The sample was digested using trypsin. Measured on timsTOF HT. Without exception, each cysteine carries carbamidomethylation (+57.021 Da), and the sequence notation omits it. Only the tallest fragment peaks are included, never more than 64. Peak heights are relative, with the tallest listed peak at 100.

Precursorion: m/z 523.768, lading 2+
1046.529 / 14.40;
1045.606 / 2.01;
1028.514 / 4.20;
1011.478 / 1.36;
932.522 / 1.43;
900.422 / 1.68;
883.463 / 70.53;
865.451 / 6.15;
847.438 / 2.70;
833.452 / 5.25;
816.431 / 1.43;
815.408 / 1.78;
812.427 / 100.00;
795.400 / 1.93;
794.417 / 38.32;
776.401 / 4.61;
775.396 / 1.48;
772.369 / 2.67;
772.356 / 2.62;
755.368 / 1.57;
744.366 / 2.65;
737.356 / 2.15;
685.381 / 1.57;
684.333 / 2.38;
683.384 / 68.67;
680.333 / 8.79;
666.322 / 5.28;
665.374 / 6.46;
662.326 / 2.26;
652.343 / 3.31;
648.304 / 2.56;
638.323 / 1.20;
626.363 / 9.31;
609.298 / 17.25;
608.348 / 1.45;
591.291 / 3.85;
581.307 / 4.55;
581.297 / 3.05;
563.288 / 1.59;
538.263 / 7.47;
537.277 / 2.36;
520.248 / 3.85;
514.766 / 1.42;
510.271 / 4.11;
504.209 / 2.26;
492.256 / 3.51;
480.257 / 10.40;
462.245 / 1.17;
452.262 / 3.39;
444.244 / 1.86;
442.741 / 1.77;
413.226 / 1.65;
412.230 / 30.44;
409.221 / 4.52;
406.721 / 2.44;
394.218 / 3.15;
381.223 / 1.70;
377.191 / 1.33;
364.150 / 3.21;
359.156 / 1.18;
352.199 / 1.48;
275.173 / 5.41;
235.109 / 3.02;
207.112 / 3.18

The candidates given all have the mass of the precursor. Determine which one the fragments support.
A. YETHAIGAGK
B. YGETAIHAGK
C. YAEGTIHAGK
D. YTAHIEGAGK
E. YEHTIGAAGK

YAEGTIHAGK, choice C.

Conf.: confident
Annotated peaks:
207.112  a2
235.109  b2
275.173  y3
352.199  internal-TIH
359.156  internal-AEGT
364.150  b3
394.218  y4-H2O
406.721  y8^2
409.221  internal-GTIH
412.230  y4
504.209  b5-H2O
514.766  precursor-H2O^2
608.348  y6-H2O
626.363  y6
665.374  y7-H2O
683.384  y7
744.366  a7
772.369  b7
794.417  y8-H2O
795.400  y8-NH3
812.427  y8
865.451  y9-H2O
883.463  y9
900.422  b9
1046.529  precursor